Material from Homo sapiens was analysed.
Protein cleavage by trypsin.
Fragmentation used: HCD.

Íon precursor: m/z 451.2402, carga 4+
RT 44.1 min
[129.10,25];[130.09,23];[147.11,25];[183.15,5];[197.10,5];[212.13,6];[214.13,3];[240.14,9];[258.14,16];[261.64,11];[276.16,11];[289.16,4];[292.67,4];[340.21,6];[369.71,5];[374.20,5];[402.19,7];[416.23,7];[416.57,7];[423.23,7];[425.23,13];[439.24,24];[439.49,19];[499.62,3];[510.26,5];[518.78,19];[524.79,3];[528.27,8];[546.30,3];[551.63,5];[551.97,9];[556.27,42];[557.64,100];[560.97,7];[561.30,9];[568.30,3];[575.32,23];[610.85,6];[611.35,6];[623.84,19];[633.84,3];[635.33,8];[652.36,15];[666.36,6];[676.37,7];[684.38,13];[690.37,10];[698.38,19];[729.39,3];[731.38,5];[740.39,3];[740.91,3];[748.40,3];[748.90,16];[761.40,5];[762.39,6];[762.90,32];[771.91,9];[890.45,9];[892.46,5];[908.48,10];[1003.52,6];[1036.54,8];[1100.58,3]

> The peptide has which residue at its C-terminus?
Lysine, written K.

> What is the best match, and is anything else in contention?
* MGRGPGPLQERSLFEK (99%)

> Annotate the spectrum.
y15^3+ at 557.64, b6 at 556.27, y1 at 147.11, y1-H2O at 129.10, y1-NH3 at 130.09, y9^2+ at 575.32, y8^2+ at 518.78, y10^2+ at 623.84, y2-H2O at 258.14, y11^2+ at 652.36, y2 at 276.16, y7 at 908.48, b13^2+ at 690.37, a6 at 528.27, y8 at 1036.54, y3 at 423.23, y10^3+ 13C at 416.57, y10^3+ at 416.23, b4 at 402.19, y8-NH3^2+ at 510.26, a4 at 374.20, b8-H2O at 748.40, y13^2+ at 729.39, int. GR at 214.13

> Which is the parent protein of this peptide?
Matrin-3 (MATR3, P43243), residues 253 to 268.

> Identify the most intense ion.
m/z 557.64 corresponds to y15^3+, i.e. the last 15 residues (GRGPGPLQERSLFEK), charge 3+.